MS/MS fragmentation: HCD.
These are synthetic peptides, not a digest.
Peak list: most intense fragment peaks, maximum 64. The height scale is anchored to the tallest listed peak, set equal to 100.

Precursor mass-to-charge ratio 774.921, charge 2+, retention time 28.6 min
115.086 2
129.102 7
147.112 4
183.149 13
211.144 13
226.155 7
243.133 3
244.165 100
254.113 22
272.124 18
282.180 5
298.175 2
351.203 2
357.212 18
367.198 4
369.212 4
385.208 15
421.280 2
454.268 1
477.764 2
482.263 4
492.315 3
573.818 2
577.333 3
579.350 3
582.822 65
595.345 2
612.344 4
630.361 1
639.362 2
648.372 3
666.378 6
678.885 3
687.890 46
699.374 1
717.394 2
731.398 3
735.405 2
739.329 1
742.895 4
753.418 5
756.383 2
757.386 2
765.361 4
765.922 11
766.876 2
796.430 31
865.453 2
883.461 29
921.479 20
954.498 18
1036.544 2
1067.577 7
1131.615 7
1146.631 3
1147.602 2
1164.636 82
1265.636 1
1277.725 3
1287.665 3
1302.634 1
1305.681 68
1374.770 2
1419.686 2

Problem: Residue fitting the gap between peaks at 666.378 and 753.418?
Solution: The difference is 87.040, which corresponds to serine (S), residue mass 87.032.

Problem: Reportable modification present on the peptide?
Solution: None.

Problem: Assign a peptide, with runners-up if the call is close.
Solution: SSPLPLASPSPRDPK
P(correct): 99%

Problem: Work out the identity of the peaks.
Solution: 129.10: y1-H2O, 147.11: y1, 183.15: int PL-CO, 211.14: int PL, 226.16: y2-H2O, 244.17: y2, 254.11: b3-H2O, 272.12: b3, 282.18: int PLA, 298.18: int SPL, 357.21: a4, 367.20: b4-H2O, 369.21: int PLAS, 385.21: b4, 421.28: int PLPL, 454.27: a5, 482.26: b5, 492.32: int PLPLA, 573.82: y11-H2O++, 577.33: b6-H2O, 579.35: int PLPLAS, 582.82: y11++, 595.35: b6, 612.34: y5, 630.36: y12-H2O++, 639.36: y12++, 648.37: b7-H2O, 666.38: b7, 678.89: y13-H2O++, 687.89: y13++, 699.37: y6, 731.40: y14++, 735.41: b8-H2O, 753.42: b8, 765.92: precursor-H2O++, 796.43: y7, 865.45: y8-H2O, 883.46: y8, 954.50: y9, 1067.58: y10, 1146.63: y11-H2O, 1147.60: y11-NH3, 1164.64: y11, 1277.73: y12, 1287.67: b13-H2O, 1305.68: b13, 1374.77: y13

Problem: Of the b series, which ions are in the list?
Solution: b3, b4, b5, b6, b7, b8 and b13.

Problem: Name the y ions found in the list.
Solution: y1, y2, y5, y6, y7, y8, y9, y10, y11, y12, y13 and y14.

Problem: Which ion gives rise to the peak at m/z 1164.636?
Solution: The peak at m/z 1164.636 is y11: the last 11 residues (PLASPSPRDPK), charge 1+.

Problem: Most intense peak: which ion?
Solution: Peak at m/z 244.165, assigned y2: the last 2 residues (PK), charge 1+.